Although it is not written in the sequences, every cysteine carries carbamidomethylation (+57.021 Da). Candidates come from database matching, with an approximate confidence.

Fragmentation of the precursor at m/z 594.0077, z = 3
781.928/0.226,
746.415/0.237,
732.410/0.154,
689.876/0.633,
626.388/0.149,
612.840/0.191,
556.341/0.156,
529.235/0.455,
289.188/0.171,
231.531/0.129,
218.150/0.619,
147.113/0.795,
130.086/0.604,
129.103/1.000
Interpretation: RAGEDALRELIPGLAAK [highly likely, 90%]
Mods: none; Formula: C77H134N24O24; Precursor error: +0.6 ppm; Explained intensity: 95%; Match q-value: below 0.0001; Measured neutral mass: 1779.001 Da
Marked peaks:
147.113 y1+
218.150 y2+
289.188 y3+
556.341 y6+
626.388 y12++
529.235 b5+
612.840 b11++
689.876 b13++
746.415 b14++
781.928 b15++
129.103 y1-H2O+
130.086 y1-NH3+

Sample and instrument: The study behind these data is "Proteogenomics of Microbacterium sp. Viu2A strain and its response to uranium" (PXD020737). The sample was prepared from Microbacterium sp. Recorded for this sample: strain: Viu2A. Peptides were generated by digestion with trypsin. Mass spectrometer: Q Exactive HF.